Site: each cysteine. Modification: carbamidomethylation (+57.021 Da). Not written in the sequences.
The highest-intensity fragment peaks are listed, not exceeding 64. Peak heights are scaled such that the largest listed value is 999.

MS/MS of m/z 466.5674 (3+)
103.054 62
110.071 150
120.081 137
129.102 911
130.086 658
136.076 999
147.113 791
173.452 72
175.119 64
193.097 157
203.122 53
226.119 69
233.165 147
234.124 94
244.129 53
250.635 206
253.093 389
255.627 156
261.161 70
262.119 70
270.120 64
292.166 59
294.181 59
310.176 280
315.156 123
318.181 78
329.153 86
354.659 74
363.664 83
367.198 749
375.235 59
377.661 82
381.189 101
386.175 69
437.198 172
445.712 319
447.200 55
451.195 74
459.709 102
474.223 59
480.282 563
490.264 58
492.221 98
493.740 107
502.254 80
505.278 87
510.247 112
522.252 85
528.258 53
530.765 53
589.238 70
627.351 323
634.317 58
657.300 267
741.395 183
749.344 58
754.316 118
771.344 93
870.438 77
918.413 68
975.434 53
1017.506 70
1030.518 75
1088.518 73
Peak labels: 110.07: imm. H; 120.08: imm. F; 129.10: y1-H2O; 130.09: y1-NH3; 136.08: imm. Y; 147.11: y1; 233.17: int(FL-CO); 234.12: int(NF-CO); 244.13: int(DK); 253.09: b2; 255.63: b4-H2O++; 261.16: int(FL); 262.12: int(NF); 292.17: y2-H2O; 310.18: y2; 318.18: int(FLG); 329.15: b5++; 367.20: y3; 377.66: b6-NH3++; 381.19: b3; 386.18: b6++; 451.20: b7-NH3++; 459.71: b7++; 480.28: y4; 510.25: b4-H2O; 528.26: b4; 627.35: y5; 657.30: b5; 741.40: y6; 754.32: b6-NH3; 771.34: b6; 870.44: y7; 918.41: b7; 1017.51: y8; 1088.52: b9
Proposed peptide: HDKFENFLGYK
ID confidence: 0.99
Share of listed intensity explained: 76% | Protein match: dTDP-4-dehydrorhamnose 3,5-epimerase (rfbC, A0AA86AN44) | Species: Sulfurospirillum multivorans | Neutral mass: 1396.680 Da | Residues the ladder does not order: H1-D2

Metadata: The study covers Sulfurospirillum multivorans and Sulfurospirillum cavolei NBRC 109482. Sample conditions: material: cells; extract: crude extract, short SDS gel cleanup. Enzymatic digestion was performed using trypsin. Instrument: Orbitrap Fusion (fragmentation by HCD).